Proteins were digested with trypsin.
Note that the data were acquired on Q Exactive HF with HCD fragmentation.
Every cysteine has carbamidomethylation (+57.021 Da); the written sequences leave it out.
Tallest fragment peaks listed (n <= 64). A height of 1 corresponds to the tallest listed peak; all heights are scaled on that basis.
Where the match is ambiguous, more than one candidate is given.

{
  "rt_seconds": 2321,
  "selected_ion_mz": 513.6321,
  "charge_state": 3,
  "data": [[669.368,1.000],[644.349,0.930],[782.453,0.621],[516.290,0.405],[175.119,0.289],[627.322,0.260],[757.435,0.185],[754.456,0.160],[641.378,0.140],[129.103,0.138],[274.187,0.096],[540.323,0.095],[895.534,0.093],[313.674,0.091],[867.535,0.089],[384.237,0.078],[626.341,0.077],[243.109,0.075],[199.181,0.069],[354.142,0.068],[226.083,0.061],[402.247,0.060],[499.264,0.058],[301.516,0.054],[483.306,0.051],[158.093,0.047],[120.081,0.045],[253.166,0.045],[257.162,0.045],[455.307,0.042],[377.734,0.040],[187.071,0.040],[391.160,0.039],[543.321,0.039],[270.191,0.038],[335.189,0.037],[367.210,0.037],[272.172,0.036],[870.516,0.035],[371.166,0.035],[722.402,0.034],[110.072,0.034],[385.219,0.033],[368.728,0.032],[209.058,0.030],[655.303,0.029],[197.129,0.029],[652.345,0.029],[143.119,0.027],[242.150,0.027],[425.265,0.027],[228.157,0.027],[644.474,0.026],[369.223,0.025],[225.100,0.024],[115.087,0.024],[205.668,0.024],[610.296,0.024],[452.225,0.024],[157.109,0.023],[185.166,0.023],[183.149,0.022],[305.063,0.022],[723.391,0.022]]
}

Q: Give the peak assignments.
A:
* 175.119 = y1 +R
* 274.187 = y2 +V
* 402.247 = y3 +Q
* 516.290 = y4 +N
* 644.349 = y5 +Q
* 757.435 = y6 +I
* 870.516 = y7 +L
* 270.191 = b2 +LR
* 384.237 = b3 +N
* 483.306 = b4 +V
* 540.323 = b5 +G
* 669.368 = b6 +E
* 335.189 = b6^2
* 782.453 = b7 +L
* 895.534 = b8 +I
* 157.109 = y1-H2O
* 158.093 = y1-NH3
* 257.162 = y2-NH3
* 385.219 = y3-NH3
* 499.264 = y4-NH3
* 627.322 = y5-NH3
* 626.341 = y11-H2O^2
* 253.166 = b2-NH3
* 367.210 = b3-NH3
* 652.345 = b6-NH3
* 455.307 = a4
* 641.378 = a6
* 754.456 = a7
* 187.071 = internal-GE
* 242.150 = internal-IQ
* 243.109 = internal-QN
* 371.166 = internal-QNQ

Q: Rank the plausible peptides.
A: LRNVGELIQNQVR
Assignment confidence: 0.99
Not ruled out: none

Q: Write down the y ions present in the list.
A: y1, y2, y3, y4, y5, y6 and y7.

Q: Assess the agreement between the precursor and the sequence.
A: Referenced to the computed m/z of 513.6302, the error is +3.6 ppm.